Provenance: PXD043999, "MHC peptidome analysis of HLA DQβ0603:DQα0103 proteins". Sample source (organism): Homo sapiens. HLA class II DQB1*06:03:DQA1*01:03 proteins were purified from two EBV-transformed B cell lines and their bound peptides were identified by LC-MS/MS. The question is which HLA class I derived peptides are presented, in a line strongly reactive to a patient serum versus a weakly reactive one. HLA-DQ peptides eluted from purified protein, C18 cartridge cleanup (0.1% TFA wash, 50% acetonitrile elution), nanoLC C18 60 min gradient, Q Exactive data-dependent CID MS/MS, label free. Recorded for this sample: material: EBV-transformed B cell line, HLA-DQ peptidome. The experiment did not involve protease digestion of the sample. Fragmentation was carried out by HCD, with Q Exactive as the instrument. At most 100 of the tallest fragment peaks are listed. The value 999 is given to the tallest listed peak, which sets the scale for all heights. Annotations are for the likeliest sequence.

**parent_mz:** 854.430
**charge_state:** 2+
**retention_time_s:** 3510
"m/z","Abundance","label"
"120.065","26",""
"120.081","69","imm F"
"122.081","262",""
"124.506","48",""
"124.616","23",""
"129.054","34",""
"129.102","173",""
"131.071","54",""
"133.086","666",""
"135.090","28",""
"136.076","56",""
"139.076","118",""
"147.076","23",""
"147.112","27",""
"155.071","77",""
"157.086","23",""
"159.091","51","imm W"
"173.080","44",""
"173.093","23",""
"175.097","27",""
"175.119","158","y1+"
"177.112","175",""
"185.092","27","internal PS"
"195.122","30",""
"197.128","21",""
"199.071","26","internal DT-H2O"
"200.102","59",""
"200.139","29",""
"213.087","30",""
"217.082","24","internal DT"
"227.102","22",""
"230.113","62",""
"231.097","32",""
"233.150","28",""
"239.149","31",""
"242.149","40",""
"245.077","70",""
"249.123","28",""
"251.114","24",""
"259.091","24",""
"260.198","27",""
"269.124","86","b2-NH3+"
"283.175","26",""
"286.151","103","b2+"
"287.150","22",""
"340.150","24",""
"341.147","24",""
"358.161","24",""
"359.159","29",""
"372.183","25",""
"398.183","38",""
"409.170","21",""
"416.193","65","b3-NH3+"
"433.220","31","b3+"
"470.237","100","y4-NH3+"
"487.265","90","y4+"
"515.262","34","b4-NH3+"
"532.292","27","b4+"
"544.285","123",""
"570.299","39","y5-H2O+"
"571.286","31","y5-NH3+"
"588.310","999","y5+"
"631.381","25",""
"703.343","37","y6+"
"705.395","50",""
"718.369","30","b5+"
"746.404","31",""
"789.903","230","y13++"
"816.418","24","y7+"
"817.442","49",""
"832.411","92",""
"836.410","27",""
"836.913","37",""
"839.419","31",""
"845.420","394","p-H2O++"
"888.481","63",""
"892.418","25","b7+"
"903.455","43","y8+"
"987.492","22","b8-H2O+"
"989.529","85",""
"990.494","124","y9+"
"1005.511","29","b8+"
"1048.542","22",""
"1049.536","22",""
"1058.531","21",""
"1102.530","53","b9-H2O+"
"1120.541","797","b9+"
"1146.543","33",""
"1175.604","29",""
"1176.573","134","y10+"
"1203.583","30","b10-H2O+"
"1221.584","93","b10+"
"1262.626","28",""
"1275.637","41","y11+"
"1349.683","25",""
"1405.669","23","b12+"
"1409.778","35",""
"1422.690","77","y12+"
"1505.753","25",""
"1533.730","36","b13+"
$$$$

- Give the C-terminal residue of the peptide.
  It is arginine (R).

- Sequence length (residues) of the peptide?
  14 residues long.

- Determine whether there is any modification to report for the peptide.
  No, none.

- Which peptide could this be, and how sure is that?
  ERFVWSSLDTPSQR
Assignment confidence: 0.99

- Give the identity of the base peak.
  At m/z 588.310 the ion is y5+, which denotes the last 5 residues (TPSQR), charge 1+.

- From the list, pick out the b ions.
  b2, b3, b4, b5, b7, b8, b9, b10, b12 and b13.

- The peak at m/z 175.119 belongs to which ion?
  The ion at m/z 175.119 is y1+, corresponding to the last residue (R), charge 1+.